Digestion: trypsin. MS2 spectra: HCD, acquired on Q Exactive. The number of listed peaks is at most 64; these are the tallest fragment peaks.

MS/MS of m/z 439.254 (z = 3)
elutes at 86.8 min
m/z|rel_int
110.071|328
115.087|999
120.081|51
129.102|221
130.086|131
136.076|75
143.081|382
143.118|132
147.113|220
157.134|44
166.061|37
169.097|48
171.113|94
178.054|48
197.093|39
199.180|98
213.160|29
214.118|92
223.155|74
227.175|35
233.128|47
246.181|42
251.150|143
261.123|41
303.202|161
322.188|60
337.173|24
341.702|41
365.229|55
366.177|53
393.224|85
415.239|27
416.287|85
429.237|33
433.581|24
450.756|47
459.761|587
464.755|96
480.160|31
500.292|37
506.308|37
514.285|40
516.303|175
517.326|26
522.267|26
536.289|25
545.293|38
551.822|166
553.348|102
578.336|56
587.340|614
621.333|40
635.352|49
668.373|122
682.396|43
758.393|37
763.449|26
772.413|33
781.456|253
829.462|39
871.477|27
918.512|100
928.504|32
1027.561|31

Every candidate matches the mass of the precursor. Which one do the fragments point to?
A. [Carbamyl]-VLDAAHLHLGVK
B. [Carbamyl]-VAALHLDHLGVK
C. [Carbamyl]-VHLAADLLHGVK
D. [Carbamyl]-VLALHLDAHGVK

The answer is B, [Carbamyl]-VAALHLDHLGVK. The number of matched b and y ions is 7 for A, 14 for B, 8 for C and 5 for D.

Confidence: highly likely, 85%
Labelled peaks:
147.11 → y1+
246.18 → y2+
303.20 → y3+
416.29 → y4+
553.35 → y5+
668.37 → y6+
781.46 → y7+
918.51 → y8+
459.76 → y8++
516.30 → y9++
551.82 → y10++
587.34 → y11++
143.08 → b1+
214.12 → b2+
129.10 → y1-H2O+
130.09 → y1-NH3+
763.45 → y7-H2O+
450.76 → y8-H2O++
578.34 → y11-H2O++
115.09 → a1+
433.58 → prec-NH3+++
143.12 → internal LG-CO
171.11 → internal LG
223.16 → internal LH-CO
251.15 → internal LH
322.19 → internal ALH
366.18 → internal HLD
393.22 → internal AALH
110.07 → imm(H)